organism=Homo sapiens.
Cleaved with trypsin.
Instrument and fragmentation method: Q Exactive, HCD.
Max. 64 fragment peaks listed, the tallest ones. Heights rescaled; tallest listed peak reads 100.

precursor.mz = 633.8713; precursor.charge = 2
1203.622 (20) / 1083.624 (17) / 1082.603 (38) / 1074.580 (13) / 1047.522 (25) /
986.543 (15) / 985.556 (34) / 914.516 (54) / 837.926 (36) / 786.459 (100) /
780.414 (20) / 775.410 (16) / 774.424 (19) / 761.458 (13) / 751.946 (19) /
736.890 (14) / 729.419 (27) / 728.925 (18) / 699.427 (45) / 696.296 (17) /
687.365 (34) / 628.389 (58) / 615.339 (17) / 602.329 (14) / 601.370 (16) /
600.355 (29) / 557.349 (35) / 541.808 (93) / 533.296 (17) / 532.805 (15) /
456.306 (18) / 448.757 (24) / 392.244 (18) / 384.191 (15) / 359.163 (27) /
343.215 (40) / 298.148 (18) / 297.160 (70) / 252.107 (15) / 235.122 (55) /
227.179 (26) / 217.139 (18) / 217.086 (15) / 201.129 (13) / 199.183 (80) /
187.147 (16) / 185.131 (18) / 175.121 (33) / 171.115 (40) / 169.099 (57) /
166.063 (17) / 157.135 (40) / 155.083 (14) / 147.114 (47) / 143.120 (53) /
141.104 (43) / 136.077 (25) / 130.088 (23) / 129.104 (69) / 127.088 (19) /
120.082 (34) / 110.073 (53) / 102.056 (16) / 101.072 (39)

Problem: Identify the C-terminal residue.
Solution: R = arginine.

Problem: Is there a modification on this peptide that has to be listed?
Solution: None.

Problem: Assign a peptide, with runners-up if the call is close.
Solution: ALPAQSAATLPAR 0.99

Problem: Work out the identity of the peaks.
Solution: imm Q at 101.072, a2 at 157.135, y1 at 175.121, b2 at 185.131, internal PAQ at 297.160, y3 at 343.215, internal PAQS at 384.191, y9-H2O²⁺ at 448.757, y11-H2O²⁺ at 532.805, y11-NH3²⁺ at 533.296, y11²⁺ at 541.808, y5 at 557.349, y6 at 628.389, y7 at 699.427, y8 at 786.459, y9 at 914.516, y10 at 985.556, y11 at 1082.603

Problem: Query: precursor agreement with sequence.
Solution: The theoretical value, m/z 633.8619, yields a relative error of +14.9 ppm.

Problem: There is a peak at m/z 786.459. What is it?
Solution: The ion observed at m/z 786.459 is y8. It represents the last 8 residues (SAATLPAR), charge 1+.

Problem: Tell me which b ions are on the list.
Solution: b2.

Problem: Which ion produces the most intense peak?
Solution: The ion y8 accounts for m/z 786.459: the last 8 residues (SAATLPAR), charge 1+.